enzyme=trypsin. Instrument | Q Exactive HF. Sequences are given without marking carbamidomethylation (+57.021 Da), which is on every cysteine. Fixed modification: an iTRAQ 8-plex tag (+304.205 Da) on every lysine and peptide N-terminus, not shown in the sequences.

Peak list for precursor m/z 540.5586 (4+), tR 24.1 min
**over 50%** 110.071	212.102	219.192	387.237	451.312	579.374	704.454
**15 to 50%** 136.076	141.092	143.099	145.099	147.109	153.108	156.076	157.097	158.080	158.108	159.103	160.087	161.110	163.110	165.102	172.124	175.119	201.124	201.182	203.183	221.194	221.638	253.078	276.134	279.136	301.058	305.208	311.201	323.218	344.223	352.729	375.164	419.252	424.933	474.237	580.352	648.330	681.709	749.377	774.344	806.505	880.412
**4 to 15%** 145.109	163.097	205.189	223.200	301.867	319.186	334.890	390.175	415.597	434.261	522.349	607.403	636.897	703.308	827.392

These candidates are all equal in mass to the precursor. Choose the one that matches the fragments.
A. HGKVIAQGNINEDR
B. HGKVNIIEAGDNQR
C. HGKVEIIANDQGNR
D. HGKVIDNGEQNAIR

HGKVEIIANDQGNR, labeled C. b and y ion matches: 4 for A, 4 for B, 11 for C and 4 for D.

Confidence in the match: 99%
Interpreted peaks: 110.071 imm H | 175.119 y1 | 221.638 b1^2 | 311.201 b3^3 | 344.223 b4^3 | 387.237 b5^3 | 424.933 b6^3 | 474.237 y4 | 580.352 b5^2 | 636.897 b6^2 | 703.308 y6 | 774.344 y7